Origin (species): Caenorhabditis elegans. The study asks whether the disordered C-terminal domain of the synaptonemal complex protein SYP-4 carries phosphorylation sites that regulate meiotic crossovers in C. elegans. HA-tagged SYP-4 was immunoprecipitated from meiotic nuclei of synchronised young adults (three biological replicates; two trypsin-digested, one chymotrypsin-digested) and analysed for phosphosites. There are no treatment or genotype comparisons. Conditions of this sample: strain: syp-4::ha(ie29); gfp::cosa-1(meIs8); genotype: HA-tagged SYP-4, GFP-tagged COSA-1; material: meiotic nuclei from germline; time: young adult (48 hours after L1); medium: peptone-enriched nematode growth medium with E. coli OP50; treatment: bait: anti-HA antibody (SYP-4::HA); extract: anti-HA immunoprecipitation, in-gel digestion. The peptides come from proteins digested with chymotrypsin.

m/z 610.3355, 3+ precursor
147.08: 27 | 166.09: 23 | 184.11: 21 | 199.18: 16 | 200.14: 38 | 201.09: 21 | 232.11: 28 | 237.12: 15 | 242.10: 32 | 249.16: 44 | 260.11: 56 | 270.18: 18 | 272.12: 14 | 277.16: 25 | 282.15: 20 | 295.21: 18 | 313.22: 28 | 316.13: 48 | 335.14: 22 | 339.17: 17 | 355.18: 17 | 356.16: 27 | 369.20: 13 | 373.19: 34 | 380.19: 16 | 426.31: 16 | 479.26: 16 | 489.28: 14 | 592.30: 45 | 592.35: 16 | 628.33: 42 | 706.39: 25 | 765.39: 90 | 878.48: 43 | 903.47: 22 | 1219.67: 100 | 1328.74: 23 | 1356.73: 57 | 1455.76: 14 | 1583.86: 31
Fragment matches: 1219.67 [b11], 765.39 [b7], 1356.73 [b12], 878.48 [b8], 628.33 [b6], 1583.86 [b14], 147.08 [y1], 1328.74 [a12], 380.19 [internal-IEH], 479.26 [internal-VIEH], 489.28 [b9^2]
Proposed sequence: KGLDVDHLVIEHINVQ (0.99)
Precursor mass error: +0.2 ppm
Bond coverage: 8 of 15
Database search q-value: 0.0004
Organism: Caenorhabditis elegans
Observed mass: 1827.985 Da
Cleavage: one end was not made by the enzyme
Order taken from the database: K1-D6, I10-E11, I13-N14